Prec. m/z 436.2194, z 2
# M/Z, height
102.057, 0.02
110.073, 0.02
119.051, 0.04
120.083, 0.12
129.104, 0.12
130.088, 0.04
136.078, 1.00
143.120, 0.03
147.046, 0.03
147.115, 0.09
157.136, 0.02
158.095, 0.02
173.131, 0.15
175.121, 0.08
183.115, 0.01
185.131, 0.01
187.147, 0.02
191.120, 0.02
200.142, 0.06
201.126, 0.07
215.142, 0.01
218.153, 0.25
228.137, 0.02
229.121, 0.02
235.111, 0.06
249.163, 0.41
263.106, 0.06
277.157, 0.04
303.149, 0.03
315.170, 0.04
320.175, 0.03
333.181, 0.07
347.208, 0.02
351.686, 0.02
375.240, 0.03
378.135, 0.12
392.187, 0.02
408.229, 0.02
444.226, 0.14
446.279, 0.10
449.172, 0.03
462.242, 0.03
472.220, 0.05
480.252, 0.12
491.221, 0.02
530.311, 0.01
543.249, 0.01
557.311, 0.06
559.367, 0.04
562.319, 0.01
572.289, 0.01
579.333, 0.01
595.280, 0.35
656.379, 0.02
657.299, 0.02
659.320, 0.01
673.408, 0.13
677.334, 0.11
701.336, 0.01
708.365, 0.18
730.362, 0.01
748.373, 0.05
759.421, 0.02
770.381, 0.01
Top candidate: YIDFDAK 0.50; else YLDFDAK 0.50
These differ only by I and L, which have the same mass.
Precursor neutral mass: 870.424 Da
What each peak is, assuming the first: y1 = 147.115, y2 = 218.153, y3 = 333.181, y4 = 480.252, y5 = 595.280, y6 = 708.365, b2 = 277.157, b3 = 392.187, y1-H2O = 129.104, y1-NH3 = 130.088, y2-H2O = 200.142, y2-NH3 = 201.126, y3-H2O = 315.170, y4-H2O = 462.242, a2 = 249.163, int ID = 229.121, int DF-CO = 235.111, int DF = 263.106, int DFD = 378.135, int DFDA = 449.172, int IDFD = 491.221, imm(F) = 120.083, imm(Y) = 136.078

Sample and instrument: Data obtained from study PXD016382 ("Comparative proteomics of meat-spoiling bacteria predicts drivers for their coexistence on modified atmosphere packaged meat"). The proteins were cleaved with trypsin. Instrument and fragmentation method: Q Exactive HF-X, HCD.